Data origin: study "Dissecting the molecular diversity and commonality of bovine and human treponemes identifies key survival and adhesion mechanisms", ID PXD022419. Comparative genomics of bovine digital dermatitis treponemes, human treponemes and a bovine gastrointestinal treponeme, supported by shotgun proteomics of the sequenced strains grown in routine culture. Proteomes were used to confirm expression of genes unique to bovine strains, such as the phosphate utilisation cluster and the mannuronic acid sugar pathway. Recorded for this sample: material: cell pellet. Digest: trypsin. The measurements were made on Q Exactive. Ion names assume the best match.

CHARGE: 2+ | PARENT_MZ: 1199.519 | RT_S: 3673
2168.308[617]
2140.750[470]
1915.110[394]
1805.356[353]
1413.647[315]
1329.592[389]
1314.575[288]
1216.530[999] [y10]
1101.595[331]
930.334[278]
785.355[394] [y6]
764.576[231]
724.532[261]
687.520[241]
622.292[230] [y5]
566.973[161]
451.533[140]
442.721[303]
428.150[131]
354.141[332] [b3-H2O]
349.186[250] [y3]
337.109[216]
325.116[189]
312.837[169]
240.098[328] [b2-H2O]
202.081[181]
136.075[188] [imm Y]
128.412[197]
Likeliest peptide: EQNSSYADSSLGTSWYWSSSR
How sure: low, 60%
Neutral mass: 2397.023 Da